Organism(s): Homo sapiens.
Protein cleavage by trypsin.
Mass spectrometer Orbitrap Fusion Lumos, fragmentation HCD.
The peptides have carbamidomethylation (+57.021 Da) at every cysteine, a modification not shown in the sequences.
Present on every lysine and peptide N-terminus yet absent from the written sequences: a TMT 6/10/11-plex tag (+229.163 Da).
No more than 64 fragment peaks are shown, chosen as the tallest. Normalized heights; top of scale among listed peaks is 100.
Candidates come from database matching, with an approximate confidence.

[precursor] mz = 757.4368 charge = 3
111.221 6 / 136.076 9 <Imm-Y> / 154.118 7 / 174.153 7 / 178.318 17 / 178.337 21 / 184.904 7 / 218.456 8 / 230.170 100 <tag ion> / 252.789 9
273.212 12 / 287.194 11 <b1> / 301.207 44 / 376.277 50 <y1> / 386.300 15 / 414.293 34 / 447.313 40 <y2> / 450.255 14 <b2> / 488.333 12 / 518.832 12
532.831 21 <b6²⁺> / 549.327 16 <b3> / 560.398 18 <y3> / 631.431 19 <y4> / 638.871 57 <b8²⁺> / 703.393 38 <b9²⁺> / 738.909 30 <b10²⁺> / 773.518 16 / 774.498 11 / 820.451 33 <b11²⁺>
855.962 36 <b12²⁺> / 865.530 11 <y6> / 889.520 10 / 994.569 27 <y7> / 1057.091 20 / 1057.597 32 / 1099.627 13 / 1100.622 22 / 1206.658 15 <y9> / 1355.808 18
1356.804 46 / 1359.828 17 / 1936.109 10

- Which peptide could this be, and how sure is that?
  {"GYVAKSPDEAYAIAK": "confident"}

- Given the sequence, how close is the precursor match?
  Against the calculated m/z of 757.4382, the error is -1.8 ppm.

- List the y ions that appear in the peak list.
  y1, y2, y3, y4, y6, y7 and y9.